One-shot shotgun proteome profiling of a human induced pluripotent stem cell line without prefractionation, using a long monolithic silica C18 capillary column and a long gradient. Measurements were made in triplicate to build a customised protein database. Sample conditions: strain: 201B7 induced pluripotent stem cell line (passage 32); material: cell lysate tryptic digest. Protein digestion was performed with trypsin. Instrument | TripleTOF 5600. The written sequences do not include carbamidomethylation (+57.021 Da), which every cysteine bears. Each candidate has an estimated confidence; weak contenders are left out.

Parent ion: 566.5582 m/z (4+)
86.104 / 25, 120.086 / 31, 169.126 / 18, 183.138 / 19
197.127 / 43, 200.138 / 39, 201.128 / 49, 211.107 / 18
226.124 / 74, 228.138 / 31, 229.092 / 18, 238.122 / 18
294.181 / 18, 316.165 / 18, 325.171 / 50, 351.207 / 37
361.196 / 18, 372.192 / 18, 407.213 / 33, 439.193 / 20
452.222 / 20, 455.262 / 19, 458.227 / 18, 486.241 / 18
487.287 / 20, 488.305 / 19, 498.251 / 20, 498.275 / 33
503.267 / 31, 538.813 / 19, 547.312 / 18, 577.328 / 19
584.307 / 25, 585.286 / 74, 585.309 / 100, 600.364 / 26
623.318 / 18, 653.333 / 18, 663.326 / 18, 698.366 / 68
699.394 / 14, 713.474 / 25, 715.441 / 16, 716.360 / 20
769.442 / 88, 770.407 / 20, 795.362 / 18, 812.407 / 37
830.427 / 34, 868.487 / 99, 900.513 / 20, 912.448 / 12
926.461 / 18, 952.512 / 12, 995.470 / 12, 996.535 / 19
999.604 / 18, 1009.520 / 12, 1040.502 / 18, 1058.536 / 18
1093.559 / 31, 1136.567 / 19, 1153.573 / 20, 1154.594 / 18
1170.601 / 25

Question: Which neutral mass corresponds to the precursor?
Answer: The value is 2262.204 Da, the product of (m/z − 1.00728) and 4.

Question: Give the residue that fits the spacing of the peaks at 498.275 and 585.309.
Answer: Here the gap is 87.034, a match for serine (S) with its residue mass of 87.032.

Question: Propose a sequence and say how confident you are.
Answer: QIFNVNNLNLPQVALSFGFK (confidence 99%)

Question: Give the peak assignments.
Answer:
ion	m/z
y2	294.181
y3	351.207
b3-17	372.192
internal NLNL	455.262
b4-17	486.241
y4	498.275
b4	503.267
y10^2	547.312
y5	585.309
b6-18	698.366
y7	769.442
b7-18	812.407
b7	830.427
y8	868.487
b8-17	926.461
b9-17	1040.502

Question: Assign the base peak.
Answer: The peak at m/z 585.309 is the ion y5, which here means the last 5 residues (SFGFK), charge 1+.